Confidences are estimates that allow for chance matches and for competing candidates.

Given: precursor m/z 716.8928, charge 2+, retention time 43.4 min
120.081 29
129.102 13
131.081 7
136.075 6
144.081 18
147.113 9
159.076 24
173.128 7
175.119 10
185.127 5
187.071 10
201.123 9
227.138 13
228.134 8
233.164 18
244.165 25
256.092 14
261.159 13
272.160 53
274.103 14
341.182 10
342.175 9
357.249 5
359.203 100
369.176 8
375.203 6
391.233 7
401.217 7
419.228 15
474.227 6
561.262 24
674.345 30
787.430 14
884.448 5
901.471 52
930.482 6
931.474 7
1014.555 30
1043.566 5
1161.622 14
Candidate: SALFINLISDPSR
Certainty: firm
Formula: C64H105N17O20 | Calculated monoisotopic mass: 1431.7722 Da | Mass error: -0.8 ppm | Share of listed intensity explained: 79% | Protein match: Serine/threonine-protein phosphatase 4 regulatory subunit 1 (PPP4R1, Q8TF05) | Position in protein: 293-305 | Species: Homo sapiens | Observed mass: 1431.771 Da
Peak labels:
120.081 29 imm(F)
129.102 13 ?
131.081 7 a2
136.075 6 ?
144.081 18 ?
147.113 9 ?
159.076 24 b2
173.128 7 internal-IS-CO
175.119 10 y1
185.127 5 internal-AL
187.071 10 ?
201.123 9 internal-IS
227.138 13 ?
228.134 8 internal-IN
233.164 18 internal-LF-CO
244.165 25 a3
256.092 14 ?
261.159 13 internal-LF
272.160 53 b3
274.103 14 ?
341.182 10 ?
342.175 9 y3-NH3
357.249 5 ?
359.203 100 y3
369.176 8 ?
375.203 6 internal-FIN
391.233 7 a4
401.217 7 b4-H2O
419.228 15 b4
474.227 6 y4
561.262 24 y5
674.345 30 y6
787.430 14 y7
884.448 5 y8-NH3
901.471 52 y8
930.482 6 ?
931.474 7 ?
1014.555 30 y9
1043.566 5 ?
1161.622 14 y10

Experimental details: Sample from Homo sapiens. MS2 fragmentation method: HCD.